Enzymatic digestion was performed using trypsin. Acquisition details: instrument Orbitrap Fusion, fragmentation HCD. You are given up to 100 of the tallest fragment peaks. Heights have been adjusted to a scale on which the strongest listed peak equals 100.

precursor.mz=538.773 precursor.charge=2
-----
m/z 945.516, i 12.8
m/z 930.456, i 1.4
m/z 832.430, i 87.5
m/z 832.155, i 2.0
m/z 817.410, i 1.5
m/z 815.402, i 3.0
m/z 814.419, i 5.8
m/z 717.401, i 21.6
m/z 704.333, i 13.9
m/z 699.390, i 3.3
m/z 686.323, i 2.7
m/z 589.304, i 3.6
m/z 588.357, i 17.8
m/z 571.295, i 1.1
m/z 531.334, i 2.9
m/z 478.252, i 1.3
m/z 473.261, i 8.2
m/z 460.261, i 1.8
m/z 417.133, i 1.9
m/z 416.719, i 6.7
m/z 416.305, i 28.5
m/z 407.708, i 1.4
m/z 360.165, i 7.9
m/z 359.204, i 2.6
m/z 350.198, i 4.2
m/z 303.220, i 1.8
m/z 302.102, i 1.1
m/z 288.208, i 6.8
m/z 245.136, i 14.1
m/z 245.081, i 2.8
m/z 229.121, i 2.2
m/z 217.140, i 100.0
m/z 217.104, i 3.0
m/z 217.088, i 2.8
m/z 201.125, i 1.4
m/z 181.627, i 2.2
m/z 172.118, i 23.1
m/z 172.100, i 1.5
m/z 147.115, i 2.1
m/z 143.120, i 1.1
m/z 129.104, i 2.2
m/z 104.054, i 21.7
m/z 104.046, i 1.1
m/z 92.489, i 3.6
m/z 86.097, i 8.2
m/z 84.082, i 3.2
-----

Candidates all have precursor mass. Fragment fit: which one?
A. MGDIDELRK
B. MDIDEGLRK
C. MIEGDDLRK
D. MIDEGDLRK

Answer: D
Matched b and y ions per candidate: 5 for A, 8 for B, 9 for C and 13 for D.

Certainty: 0.99
Peak annotations: Imm-K-NH3 84.082, Imm-L/I 86.097, Imm-M 104.054, y1-H2O 129.104, y1 147.115, internal ID-CO 201.125, internal DE-CO 217.088, a2 217.140, internal ID 229.121, internal DE 245.081, b2 245.136, internal DEG 302.102, y2 303.220, y6-H2O²⁺ 350.198, y6²⁺ 359.204, b3 360.165, y3 416.305, y7²⁺ 416.719, internal DEGD 417.133, y8²⁺ 473.261, y4 531.334, y5 588.357, y6-H2O 699.390, y6 717.401, y7-H2O 814.419, y7-NH3 815.402, y7 832.430, b8 930.456, y8 945.516